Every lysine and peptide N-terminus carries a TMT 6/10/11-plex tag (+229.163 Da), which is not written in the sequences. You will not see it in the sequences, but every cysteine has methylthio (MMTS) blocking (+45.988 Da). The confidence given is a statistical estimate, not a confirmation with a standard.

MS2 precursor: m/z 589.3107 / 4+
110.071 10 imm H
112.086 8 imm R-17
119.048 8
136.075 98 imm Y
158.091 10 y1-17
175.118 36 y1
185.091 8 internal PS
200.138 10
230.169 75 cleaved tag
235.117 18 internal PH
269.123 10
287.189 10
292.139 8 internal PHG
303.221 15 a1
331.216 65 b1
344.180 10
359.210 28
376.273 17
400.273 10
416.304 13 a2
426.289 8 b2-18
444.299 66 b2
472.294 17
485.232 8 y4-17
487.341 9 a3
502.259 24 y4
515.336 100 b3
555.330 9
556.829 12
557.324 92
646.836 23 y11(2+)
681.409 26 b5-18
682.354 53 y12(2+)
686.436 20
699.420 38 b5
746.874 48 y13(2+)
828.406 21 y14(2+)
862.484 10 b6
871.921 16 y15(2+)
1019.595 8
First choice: TLAPSYEATERPHGIPTER (prob. 99%)
Modified residues: only the fixed ones; Formula: C100[13C]4H165N28[15N]O33; Calculated mass: 2353.2229 Da; Error: -3.9 ppm; Share of listed intensity explained: 76%; Residues whose order the peaks leave open: T9-I15, P16-E18

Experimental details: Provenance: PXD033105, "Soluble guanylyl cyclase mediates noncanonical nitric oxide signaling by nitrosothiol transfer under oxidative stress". Species in the dataset: Mus musculus and Rattus norvegicus. Proteins were cut into peptides with trypsin. MS instrument: Q Exactive HF.